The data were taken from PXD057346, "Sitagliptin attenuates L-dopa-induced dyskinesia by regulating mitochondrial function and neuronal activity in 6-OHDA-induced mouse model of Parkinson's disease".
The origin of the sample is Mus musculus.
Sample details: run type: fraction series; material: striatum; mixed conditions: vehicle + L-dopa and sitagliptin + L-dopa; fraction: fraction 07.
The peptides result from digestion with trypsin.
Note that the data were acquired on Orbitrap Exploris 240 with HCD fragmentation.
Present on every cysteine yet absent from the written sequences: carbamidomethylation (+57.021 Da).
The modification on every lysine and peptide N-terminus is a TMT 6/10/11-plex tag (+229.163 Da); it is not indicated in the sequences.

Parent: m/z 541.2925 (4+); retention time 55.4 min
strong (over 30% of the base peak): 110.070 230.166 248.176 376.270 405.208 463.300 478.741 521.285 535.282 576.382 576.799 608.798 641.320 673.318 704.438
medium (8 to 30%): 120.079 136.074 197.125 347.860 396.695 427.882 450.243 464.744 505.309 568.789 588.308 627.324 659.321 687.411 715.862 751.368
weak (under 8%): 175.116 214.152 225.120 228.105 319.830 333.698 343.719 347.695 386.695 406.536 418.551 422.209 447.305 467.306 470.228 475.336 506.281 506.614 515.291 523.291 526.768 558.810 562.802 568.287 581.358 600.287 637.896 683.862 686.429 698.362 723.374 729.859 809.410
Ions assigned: 376.270 (y1 +K), 463.300 (y2 +S), 576.382 (y3 +L), 704.438 (y4 +Q), 347.695 (b4²⁺), 809.410 (b5 +D), 405.208 (b5²⁺), 478.741 (b6²⁺ +F), 535.282 (b7²⁺ +L), 608.798 (b8²⁺ +M[Oxidation]), 673.318 (b9²⁺ +E), 729.859 (b10²⁺ +I), 686.429 (y4-H2O), 687.411 (y4-NH3), 343.719 (y4-H2O²⁺), 396.695 (b5-NH3²⁺), 470.228 (b6-NH3²⁺), 526.768 (b7-NH3²⁺), 600.287 (b8-NH3²⁺), 110.070 (imm(H)), 120.079 (imm(F)), 230.166 (whole tag)
Peptide candidates:
1. GRNHDFLM[Oxidation]EIQLSK (prob. 99%)
Chemical formula: C89[13C]8H158N24[15N]2O27S
Calculated mass: 2161.1720 Da
Precursor mass error: -14.3 ppm
Protein match: Autophagy-related protein 2 homolog B (Atg2b, Q80XK6)
Position in protein: 1599-1612
Taxon: Mus musculus
Precursor neutral mass: 2161.141 Da
Residues the ladder does not order: G1-H4